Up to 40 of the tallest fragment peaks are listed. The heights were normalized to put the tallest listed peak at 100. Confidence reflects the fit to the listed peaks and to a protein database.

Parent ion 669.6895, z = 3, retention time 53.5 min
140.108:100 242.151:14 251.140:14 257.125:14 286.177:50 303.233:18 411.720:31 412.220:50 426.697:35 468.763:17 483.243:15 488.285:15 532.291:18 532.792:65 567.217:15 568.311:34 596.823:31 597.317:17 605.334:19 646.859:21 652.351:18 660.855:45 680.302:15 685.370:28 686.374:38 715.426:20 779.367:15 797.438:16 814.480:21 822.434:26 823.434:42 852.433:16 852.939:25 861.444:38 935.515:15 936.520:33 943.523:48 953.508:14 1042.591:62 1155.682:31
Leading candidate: TK[Propionyl]ENDAHLVEVNLNNIK [highly likely, 90%]
Mods: propionylation on K2; Formula: C86H143N25O30; Calculated mass: 2006.0433 Da; Error: +1.7 ppm; Share of listed intensity explained: 30%; Cleavages seen: 7 of 16; Source protein: Tropomodulin-3 (TMOD3, Q9NYL9); Residues: 193-209; Precursor neutral mass: 2006.047 Da
Peak labels: 1042.591 [y9], 286.177 [b2], 943.523 [y8], 861.444 [y15++], 426.697 [b7++], 1155.682 [y10], 852.939 [y15-NH3++], 814.480 [y7], 483.243 [b8++], 488.285 [y4], 953.508 [y16++]

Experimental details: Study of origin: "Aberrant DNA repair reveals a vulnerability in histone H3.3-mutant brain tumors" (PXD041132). The sample originates from Homo sapiens. Protease used: trypsin. Fragmentation by HCD; spectra measured on Q Exactive HF.